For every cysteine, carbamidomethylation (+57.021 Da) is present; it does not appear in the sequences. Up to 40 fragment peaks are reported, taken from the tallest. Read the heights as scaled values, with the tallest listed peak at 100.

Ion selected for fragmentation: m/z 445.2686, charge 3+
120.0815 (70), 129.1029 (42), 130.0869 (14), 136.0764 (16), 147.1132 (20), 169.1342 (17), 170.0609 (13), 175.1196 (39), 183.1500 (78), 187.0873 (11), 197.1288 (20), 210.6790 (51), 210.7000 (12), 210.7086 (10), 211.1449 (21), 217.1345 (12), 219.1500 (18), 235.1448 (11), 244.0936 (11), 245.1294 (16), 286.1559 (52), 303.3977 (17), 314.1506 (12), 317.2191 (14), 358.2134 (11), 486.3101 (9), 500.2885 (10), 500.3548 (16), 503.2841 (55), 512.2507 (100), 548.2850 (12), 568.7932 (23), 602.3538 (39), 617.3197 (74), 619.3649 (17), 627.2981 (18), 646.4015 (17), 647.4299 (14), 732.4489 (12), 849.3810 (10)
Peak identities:
| m/z | ion |
|---|---|
| 147.11 | y1 |
| 317.22 | y3 |
| 503.28 | y5 |
| 602.35 | y6 |
| 619.36 | b5 |
| 732.45 | b6 |
| 129.10 | y1-H2O |
| 130.09 | y1-NH3 |
| 358.21 | b3-NH3 |
| 500.29 | b9-H2O^2 |
| 219.15 | a2 |
| 244.09 | int. GEG |
| 486.31 | int. KPFI |
| 120.08 | imm. F |
Sequence: FVKPFIVGEGLK
Match confidence: 0.90
Other contenders: n/a
Modified residues: none; Elemental formula: C66H104N14O15; Calculated monoisotopic mass: 1332.7806 Da; Error: +2.6 ppm; Matched intensity: 33%; Bonds covered: 5 of 11; Residues whose order the peaks leave open: F1-F5, G8-E9, G10-L11

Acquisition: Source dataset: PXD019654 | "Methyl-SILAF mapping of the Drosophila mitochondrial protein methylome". The sample originates from Drosophila melanogaster. Proteins were cut into peptides with trypsin. Dissociation method: HCD.